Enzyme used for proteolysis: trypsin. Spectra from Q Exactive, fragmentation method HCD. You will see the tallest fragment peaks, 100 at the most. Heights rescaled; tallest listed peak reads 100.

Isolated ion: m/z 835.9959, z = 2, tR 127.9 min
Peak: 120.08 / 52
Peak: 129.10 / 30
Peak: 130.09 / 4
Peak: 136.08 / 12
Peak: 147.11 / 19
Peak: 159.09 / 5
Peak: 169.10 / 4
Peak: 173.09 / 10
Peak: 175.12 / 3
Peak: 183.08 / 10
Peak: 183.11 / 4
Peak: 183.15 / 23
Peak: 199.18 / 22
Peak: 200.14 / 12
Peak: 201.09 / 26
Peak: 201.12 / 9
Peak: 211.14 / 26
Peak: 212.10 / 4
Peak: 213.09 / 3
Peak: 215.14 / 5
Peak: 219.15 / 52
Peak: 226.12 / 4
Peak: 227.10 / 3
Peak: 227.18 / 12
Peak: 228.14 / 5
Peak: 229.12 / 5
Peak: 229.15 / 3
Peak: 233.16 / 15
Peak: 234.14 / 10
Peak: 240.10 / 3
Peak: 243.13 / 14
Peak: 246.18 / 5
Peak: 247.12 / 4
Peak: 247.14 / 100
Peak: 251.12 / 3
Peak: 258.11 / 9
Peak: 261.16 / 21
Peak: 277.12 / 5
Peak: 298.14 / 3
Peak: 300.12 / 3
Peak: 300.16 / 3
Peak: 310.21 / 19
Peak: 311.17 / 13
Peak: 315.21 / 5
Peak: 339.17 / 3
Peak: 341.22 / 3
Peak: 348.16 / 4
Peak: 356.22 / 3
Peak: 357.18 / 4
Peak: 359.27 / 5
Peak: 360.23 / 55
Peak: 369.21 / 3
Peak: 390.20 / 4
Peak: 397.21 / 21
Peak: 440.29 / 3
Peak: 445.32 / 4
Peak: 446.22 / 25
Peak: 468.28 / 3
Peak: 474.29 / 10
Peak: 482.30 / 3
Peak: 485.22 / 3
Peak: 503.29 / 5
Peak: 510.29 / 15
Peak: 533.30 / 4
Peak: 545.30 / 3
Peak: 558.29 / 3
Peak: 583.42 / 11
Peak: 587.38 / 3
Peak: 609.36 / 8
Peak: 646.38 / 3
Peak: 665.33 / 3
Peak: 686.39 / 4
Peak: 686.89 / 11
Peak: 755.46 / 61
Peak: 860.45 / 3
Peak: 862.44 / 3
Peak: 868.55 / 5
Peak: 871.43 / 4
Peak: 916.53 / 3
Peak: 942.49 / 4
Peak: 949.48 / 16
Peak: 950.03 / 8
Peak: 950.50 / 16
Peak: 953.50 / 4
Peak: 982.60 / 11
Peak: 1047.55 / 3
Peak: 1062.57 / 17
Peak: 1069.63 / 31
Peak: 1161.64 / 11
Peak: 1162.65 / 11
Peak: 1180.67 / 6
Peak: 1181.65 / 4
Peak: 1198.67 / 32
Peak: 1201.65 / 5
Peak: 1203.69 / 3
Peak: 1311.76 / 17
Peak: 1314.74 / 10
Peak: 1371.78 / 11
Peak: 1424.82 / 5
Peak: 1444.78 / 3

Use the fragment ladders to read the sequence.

The precursor, m/z 835.9959 with charge state 2+, has neutral mass 1669.977 Da.

Take water plus a proton (19.018) as the start and read the y series from the C-terminus:
y1 147.11: +128.09 = K
y2 246.18: +99.07 = V
y3 359.27: +113.09 = L/I
y4 474.29: +115.02 = D
y5 587.38: +113.09 = L/I
y7 755.46: +168.08 = a gap (could be A + P, in either order)
y8 868.55: +113.09 = L/I
y9 982.60: +114.05 = N
y10 1069.63: +87.03 = S
y11 1198.67: +129.04 = E
y12 1311.76: +113.09 = L/I
The last y ion falls 359.22 short of MH+, which corresponds to an unresolved gap

The b-ion series, read from the N-terminus, with a start of 1.007 (one proton):
b2 247.14: +246.13 = a gap (could be F + V, in either order)
b3 360.23: +113.09 = L/I

That gives [gap 246.13]LLESNL[gap 168.08]LDLVK; these steps do not settle the rest. Leu and Ile weigh the same, so both are written L.

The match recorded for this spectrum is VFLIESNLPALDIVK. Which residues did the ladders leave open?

246.13: VF, 246.137 by calculation
168.08: PA, 168.090 by calculation
Peptide mass: 1669.965 Da (calculated).

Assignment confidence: probable
Matched peaks:
120.08 F immonium
129.10 y1-H2O
130.09 y1-NH3
147.11 y1
169.10 internal PA
183.15 internal LP-CO
199.18 internal LI-CO
200.14 internal NL-CO
201.12 internal LD-CO
211.14 internal LP
215.14 internal IE-CO
219.15 a2
227.18 internal LI
228.14 internal NL
229.12 internal LD
229.15 y2-NH3
233.16 internal FL-CO
243.13 internal IE
246.18 y2
247.14 b2
261.16 internal FL
300.16 internal ALD
356.22 internal LIE
359.27 y3
360.23 b3
397.21 internal PALD
474.29 y4
503.29 internal FLIE
510.29 internal PALDI
587.38 y5
609.36 internal PALDIV
755.46 y7
868.55 y8
982.60 y9
1069.63 y10
1180.67 b11-NH3
1181.65 y11-NH3
1198.67 y11
1311.76 y12